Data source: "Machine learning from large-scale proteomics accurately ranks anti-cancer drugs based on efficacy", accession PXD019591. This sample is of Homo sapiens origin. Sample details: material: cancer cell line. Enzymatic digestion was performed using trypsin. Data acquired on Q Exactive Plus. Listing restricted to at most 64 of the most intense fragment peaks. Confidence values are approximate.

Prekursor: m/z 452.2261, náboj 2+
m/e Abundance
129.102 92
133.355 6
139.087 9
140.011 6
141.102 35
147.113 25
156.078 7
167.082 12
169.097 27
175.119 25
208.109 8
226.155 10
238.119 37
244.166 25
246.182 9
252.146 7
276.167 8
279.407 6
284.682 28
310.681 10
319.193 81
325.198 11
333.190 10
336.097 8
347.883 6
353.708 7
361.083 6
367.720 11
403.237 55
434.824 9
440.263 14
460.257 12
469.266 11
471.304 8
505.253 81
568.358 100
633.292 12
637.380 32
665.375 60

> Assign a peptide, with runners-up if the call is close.
APS[Phospho]PARPK [confident, 99%]

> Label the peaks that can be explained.
147.11 → y1
244.17 → y2
471.30 → y4
568.36 → y5
284.68 → y5++
169.10 → b2
336.10 → b3
129.10 → y1-H2O
226.16 → y2-H2O
276.17 → y5-NH3++
637.38 → y6-H3PO4
319.19 → y6-H3PO4++
367.72 → y7-H3PO4++
238.12 → b3-H3PO4
141.10 → a2
403.24 → prec-H3PO4++
325.20 → int PAR

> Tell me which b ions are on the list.
b2 and b3.

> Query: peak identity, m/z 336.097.
It is b3 at m/z 336.097: the first 3 residues (APS), charge 1+.